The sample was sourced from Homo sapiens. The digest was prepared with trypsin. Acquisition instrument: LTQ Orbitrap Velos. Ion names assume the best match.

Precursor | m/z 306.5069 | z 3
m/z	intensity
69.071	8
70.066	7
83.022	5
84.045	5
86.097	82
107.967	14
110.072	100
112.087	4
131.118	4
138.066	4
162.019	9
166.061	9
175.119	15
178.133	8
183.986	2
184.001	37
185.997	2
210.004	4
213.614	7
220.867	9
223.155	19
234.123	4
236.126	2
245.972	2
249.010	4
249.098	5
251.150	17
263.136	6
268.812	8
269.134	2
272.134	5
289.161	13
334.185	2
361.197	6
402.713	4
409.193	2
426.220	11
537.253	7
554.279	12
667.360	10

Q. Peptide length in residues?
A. 7 residues long.

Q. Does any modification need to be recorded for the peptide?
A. Negative.

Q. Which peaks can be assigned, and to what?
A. 84.045 is imm Q-NH3 | 86.097 is imm L/I | 110.072 is imm H | 112.087 is imm R-NH3 | 175.119 is y1 | 213.614 is y3 2+ | 223.155 is a2 | 251.150 is b2 | 268.812 is y6 3+ | 272.134 is y2-NH3 | 289.161 is y2 | 334.185 is y5 2+ | 402.713 is y6 2+ | 409.193 is y3-NH3 | 426.220 is y3 | 537.253 is y4-NH3 | 554.279 is y4 | 667.360 is y5

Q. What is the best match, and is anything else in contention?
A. IHLQHNR, 99%